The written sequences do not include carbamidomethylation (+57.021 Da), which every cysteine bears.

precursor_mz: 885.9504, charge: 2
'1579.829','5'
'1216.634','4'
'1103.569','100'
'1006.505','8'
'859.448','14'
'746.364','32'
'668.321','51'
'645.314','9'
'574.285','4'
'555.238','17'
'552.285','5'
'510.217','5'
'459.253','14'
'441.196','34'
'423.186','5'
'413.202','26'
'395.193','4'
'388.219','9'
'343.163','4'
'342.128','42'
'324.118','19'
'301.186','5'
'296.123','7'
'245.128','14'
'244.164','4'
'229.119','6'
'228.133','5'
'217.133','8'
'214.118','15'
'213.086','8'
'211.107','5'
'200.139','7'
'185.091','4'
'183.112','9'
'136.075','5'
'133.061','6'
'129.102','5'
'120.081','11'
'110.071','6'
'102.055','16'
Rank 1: (pyro)-QTEVNLPFITADASGPK, probability 99%
Modifications: cyclisation to pyroglutamate on the N-terminus | Calculated monoisotopic mass: 1769.8836 Da | Explained intensity: 89% | Cleavages seen: 13 of 16 | Neutral mass: 1769.886 Da
Annotated peaks: 1103.569: y11; 668.321: b6; 342.128: b3; 441.196: b4; 746.364: y8; 413.202: a4; 324.118: b3-18; 555.238: b5; 102.055: imm E; 214.118: int VN; 859.448: y9; 245.128: int PF; 459.253: y5; 120.081: imm F; 645.314: y7; 388.219: y4; 213.086: b2; 217.133: int PF-28; 200.139: int NL-28; 229.119: int EV; 552.285: y11^2; 129.102: y1-18; 301.186: y3; 423.186: b4-18; 211.107: int EV-18; 228.133: int NL; 574.285: y6; 185.091: a2; 244.164: y2

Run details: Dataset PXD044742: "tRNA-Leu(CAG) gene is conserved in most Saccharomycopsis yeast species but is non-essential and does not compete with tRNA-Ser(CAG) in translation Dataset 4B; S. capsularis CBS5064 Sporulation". The sample is from Saccharomycopsis capsularis. Sample conditions: strain: CBS 5064; material: cells; treatment: sporulation conditions; medium: YM agar; time: 24 days at 25 °C. Proteins were digested with trypsin. Mass spectrometer: Q Exactive. Fragments with a clear isotope pattern were recalculated as singly charged ions.